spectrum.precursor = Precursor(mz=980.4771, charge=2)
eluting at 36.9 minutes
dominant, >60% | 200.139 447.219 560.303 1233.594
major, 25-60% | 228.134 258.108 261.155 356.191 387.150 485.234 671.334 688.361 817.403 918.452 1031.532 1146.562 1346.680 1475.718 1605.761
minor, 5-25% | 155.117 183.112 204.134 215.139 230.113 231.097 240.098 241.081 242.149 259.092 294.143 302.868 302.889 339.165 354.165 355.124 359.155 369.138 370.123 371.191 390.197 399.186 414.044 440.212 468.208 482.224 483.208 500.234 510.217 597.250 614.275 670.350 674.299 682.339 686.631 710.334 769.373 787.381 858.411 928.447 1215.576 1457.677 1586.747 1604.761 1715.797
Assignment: NLQEEISDLTEQLGEGGK (confidence 99%)
Modified residues: none
Theoretical neutral mass: 1958.9433 Da
Explained intensity: 83%
From protein: Myosin-6 (Myh6, Q02566)
Residues: 1506-1523
Organism: Mus musculus
Stretches of unproven order: N1-L2, G17-K18
Labelled peaks:
ion	m/z
y12	1233.59
y5	447.22
a2	200.14
y6	560.30
y13	1346.68
b3	356.19
y9	918.45
int. QE	258.11
int. QEE	387.15
y3	261.16
b2	228.13
y7	688.36
y15 M+1	1605.76
y7-NH3	671.33
y11	1146.56
b4	485.23
y10	1031.53
y8	817.40
y14	1475.72
b5	614.28
y15	1604.76
int. EE-H2O	241.08
b3-NH3	339.17
b5-NH3	597.25
int. LQ	242.15
y12-H2O	1215.58
int. QE-H2O	240.10
y16-NH3	1715.80
y4	390.20
y7-H2O	670.35
int. TE	231.10
int. LQEE	500.23
int. QEE-H2O	369.14
y2	204.13
y15-H2O	1586.75
b6-NH3	710.33
b4-NH3	468.21
int. TEQ	359.16
int. LT	215.14
int. QE-CO	230.11
int. EE	259.09
int. LQE	371.19

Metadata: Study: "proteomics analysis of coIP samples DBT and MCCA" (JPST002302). The sample was sourced from Mus musculus. Sample details: treatment: anti-MCCA antibody pull-down. Protease for the digest: trypsin. The measurements used Q Exactive as the mass spectrometer and HCD for fragmentation.